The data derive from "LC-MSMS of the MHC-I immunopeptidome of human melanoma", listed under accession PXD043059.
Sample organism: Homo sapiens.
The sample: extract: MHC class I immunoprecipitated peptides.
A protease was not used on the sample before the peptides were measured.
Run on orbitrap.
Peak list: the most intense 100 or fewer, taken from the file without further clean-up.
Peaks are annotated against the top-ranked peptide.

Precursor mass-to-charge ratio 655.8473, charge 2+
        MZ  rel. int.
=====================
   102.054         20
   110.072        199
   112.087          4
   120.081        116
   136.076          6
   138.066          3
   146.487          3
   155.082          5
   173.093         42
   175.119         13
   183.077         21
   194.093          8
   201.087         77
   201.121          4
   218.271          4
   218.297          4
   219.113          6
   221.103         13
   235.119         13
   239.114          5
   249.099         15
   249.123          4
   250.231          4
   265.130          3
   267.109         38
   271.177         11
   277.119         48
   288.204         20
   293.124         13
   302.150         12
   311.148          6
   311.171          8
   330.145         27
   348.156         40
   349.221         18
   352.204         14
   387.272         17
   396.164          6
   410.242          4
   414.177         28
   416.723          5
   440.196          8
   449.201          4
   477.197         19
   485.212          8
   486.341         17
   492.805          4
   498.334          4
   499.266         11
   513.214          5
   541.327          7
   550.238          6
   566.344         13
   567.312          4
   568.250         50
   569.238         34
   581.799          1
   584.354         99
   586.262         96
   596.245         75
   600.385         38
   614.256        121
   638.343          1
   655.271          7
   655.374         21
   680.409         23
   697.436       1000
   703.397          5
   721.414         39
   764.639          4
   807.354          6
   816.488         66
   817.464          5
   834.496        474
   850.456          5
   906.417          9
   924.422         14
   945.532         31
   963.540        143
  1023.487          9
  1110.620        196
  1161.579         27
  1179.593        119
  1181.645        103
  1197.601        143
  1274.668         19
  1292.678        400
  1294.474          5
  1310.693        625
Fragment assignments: 288.204 [y2 +RL], 387.272 [y3 +V], 486.341 [y4 +V], 600.385 [y5 +N], 697.436 [y6 +P], 349.221 [y6 2+], 834.496 [y7 +H], 963.540 [y8 +E], 1181.645 [y10 +AF], 201.087 [b2 +EA], 348.156 [b3 +F], 477.197 [b4 +E], 614.256 [b5 +H], 924.422 [b8 +PNV], 1023.487 [b9 +V], 1179.593 [b10 +R], 271.177 [y2-NH3], 680.409 [y6-NH3], 817.464 [y7-NH3], 945.532 [y8-H2O], 183.077 [b2-H2O], 330.145 [b3-H2O], 596.245 [b5-H2O], 906.417 [b8-H2O], 1161.579 [b10-H2O], 102.054 [a1], 173.093 [a2], 449.201 [a4], 586.262 [a5], 1310.693 [precursor], 219.113 [AF internal], 235.119 [HP internal], 239.114 [EH-CO internal], 249.099 [EH-H2O internal], 249.123 [FE-CO internal], 267.109 [EH internal], 277.119 [FE internal], 311.171 [PNV internal], 396.164 [FEH-H2O internal], 410.242 [PNVV internal], 414.177 [FEH internal], 485.212 [AFEH internal], 566.344 [PNVVR internal], 110.072 [imm(H)], 112.087 [imm(R-NH3)], 120.081 [imm(F)]
Sequence: EAFEHPNVVRL
P(correct): 0.99
Mods: none | Theoretical neutral mass: 1309.6779 Da | Precursor error: +1.6 ppm | Matched intensity: 75% | Bond coverage: 10 of 10 | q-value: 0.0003 | Protein match: Cyclin-dependent kinase 4 (CDK4, P11802) | Protein positions: 64-74 | Observed mass: 1309.680 Da | Stretches of unproven order: none